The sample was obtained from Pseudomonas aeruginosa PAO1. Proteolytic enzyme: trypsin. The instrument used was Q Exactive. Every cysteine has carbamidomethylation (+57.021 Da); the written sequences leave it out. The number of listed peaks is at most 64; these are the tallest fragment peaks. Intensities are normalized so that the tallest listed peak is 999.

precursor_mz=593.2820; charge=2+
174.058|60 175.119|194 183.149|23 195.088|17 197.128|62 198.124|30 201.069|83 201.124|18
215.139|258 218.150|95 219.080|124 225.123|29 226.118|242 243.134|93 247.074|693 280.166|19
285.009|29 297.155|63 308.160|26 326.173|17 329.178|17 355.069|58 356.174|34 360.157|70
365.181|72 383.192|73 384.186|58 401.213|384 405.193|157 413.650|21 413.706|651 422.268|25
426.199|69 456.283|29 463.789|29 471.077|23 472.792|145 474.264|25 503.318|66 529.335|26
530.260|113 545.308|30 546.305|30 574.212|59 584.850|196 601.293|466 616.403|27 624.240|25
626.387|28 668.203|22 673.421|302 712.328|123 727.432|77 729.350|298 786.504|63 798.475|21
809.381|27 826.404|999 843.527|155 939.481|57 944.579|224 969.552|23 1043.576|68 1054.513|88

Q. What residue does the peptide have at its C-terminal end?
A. Arginine, i.e. R.

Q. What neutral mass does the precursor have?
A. 1184.549 Da, found by subtracting 1.00728 from the m/z and multiplying the difference by 2.

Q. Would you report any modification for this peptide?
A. No modification to report.

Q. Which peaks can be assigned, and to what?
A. 175.119 y1, 401.213 y3, 530.260 y4, 601.293 y5, 729.350 y6, 365.181 y6^2, 826.404 y7, 413.706 y7^2, 939.481 y8, 1054.513 y9, 247.074 b2, 360.157 b3, 384.186 y3-NH3, 712.328 y6-NH3, 356.174 y6-H2O^2, 809.381 y7-NH3, 405.193 y7-NH3^2, 219.080 a2, 198.124 internal PQ-CO, 226.118 internal PQ, 297.155 internal PQA, 326.173 internal DLP, 426.199 internal PQAE

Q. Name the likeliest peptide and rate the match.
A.
1. MDLPQAEPER (confidence 99%)

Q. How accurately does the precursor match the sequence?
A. Calculated m/z 593.2821 implies an error of -0.1 ppm.

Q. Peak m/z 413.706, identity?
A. Ion y7^2 is the peak at m/z 413.706: the last 7 residues (PQAEPER), charge 2+.

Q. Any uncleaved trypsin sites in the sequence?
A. Missed cleavages: none.